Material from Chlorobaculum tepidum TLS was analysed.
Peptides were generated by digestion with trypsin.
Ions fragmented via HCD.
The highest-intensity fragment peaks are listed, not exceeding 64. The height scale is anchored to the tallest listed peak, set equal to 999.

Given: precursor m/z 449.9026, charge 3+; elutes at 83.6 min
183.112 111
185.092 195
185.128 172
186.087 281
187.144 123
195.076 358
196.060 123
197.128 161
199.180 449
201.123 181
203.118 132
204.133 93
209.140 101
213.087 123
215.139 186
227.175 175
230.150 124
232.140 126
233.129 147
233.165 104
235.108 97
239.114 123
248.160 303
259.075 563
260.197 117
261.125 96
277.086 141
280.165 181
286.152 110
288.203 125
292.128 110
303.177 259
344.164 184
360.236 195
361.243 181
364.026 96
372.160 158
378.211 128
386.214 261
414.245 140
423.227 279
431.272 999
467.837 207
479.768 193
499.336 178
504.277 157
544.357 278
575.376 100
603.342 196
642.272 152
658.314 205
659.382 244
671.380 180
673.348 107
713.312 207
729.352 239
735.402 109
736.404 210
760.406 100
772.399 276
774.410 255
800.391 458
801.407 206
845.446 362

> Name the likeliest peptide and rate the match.
- EM(ox)ILADDIAGRK | secure

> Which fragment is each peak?
b2-CH4SO: 213.087
b2-H2O: 259.075
b2: 277.086
y3: 360.236
b3-H2O: 372.160
y4-NH3: 414.245
y8++: 423.227
y4: 431.272
y9++: 479.768
y5: 544.357
y6: 659.382
y7: 774.410
y8: 845.446